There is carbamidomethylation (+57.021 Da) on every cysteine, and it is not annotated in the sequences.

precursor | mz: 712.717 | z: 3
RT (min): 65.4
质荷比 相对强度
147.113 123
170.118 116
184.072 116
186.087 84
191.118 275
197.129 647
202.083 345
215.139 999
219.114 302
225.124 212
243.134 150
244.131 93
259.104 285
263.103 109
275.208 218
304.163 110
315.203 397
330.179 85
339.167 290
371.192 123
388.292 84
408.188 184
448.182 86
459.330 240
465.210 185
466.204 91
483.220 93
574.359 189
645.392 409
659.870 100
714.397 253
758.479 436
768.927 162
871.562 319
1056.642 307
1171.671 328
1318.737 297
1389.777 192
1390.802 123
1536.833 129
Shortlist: {"EINSGVFAFDGQLLADALKK": "99%"}
PTMs: none; Chemical formula: C97H154N24O30; Calculated monoisotopic mass: 2135.1263 Da; Bonds covered: 14 of 19; Residues the ladder does not order: E1-I2, N3-V6, G11-Q12
Matched peaks: 147.113 is y1 | 275.208 is y2 | 388.292 is y3 | 459.330 is y4 | 574.359 is y5 | 645.392 is y6 | 758.479 is y7 | 871.562 is y8 | 1056.642 is y10 | 1171.671 is y11 | 1318.737 is y12 | 659.870 is y12(2+) | 1389.777 is y13 | 1536.833 is y14 | 768.927 is y14(2+) | 243.134 is b2 | 225.124 is b2-18 | 339.167 is b3-18 | 483.220 is b5-18 | 215.139 is a2 | 184.072 is int. NS-18 | 186.087 is int. GQ | 191.118 is int. FA-28 | 202.083 is int. NS | 219.114 is int. FA | 244.131 is int. SGV | 259.104 is int. NSG | 263.103 is int. FD | 304.163 is int. GVF | 371.192 is int. LADA | 448.182 is int. FDGQ

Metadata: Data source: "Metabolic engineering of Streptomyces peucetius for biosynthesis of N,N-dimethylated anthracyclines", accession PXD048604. Source organism: Streptomyces peucetius subsp. caesius. The protease used was trypsin. Fragmentation: HCD; instrument: Q Exactive HF.